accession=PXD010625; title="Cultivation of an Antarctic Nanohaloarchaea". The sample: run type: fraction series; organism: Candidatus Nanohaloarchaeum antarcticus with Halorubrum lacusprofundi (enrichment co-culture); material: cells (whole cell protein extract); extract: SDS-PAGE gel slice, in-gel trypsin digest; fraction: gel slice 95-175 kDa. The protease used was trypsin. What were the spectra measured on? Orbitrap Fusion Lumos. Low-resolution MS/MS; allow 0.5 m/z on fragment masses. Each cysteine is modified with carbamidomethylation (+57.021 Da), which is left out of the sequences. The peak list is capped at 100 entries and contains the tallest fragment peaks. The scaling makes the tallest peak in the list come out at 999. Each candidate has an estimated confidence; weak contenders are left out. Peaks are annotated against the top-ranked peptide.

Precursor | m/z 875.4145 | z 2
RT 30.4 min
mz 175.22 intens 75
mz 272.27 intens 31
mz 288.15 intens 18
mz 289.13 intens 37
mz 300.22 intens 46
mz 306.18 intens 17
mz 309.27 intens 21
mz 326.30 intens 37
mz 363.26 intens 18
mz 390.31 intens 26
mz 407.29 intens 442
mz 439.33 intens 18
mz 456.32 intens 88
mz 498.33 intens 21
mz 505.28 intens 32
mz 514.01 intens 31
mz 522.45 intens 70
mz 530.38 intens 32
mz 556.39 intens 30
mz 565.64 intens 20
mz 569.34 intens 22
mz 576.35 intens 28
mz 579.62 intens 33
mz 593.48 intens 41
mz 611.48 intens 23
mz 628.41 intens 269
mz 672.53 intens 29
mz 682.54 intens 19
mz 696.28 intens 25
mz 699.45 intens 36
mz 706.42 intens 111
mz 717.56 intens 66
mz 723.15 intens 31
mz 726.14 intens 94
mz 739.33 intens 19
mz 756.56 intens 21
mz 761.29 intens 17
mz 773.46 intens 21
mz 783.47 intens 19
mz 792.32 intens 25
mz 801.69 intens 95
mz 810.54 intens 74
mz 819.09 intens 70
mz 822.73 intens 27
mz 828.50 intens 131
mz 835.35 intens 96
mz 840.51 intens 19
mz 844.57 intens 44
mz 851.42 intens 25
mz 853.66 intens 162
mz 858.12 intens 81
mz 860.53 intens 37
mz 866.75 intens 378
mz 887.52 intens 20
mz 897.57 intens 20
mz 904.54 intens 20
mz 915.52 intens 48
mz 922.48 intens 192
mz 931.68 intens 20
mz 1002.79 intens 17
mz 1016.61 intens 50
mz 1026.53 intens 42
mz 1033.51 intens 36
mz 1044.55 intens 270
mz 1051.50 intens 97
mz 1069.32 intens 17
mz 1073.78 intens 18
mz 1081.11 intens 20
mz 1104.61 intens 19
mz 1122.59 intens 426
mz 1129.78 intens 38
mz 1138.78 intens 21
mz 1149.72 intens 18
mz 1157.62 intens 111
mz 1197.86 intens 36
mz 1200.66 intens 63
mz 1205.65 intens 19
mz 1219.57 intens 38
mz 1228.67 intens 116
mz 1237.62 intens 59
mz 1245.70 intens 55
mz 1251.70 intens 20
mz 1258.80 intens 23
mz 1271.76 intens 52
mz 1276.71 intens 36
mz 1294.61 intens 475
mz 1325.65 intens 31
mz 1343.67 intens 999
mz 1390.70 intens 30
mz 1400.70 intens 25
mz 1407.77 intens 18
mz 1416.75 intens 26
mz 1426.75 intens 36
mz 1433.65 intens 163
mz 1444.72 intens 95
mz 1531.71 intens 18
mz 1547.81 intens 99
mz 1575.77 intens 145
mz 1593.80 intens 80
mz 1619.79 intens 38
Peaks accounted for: y1 +R = 175.22; y2 +M = 306.18; y3 +T = 407.29; y6 +LAD = 706.42; y7 +E = 835.35; y8 +S = 922.48; y9 +E = 1051.50; y10 +A = 1122.59; y11 +D = 1237.62; y12 +G = 1294.61; y13++ +R = 726.14; y14++ +W = 819.09; b2 +IW = 300.22; b3 +R = 456.32; b5 +GD = 628.41; b6 +A = 699.45; b7 +E = 828.50; b8 +S = 915.52; b9 +E = 1044.55; b10 +L = 1157.62; b11 +A = 1228.67; b12 +D = 1343.67; b13 +T = 1444.72; b14 +M = 1575.77; y2-NH3 = 289.13; y3-NH3 = 390.31; y4-NH3 = 505.28; y5-NH3 = 576.35; y9-H2O = 1033.51; y11-H2O = 1219.57; y13-NH3 = 1433.65; y14-NH3 = 1619.79; b3-NH3 = 439.33; b5-NH3 = 611.48; b7-H2O = 810.54; b9-H2O = 1026.53; b12-H2O = 1325.65; b13-H2O = 1426.75; a2 = 272.27; a8 = 887.52; a9 = 1016.61; a11 = 1200.66; a13 = 1416.75; a14 = 1547.81; prec-H2O++ = 866.75
Match: IWRGDAESELADTMR
Confidence: firm
Mods: none | Elemental formula: C73H116N22O26S | Monoisotopic mass: 1748.8152 Da | Error: -0.4 ppm | Matched intensity: 76%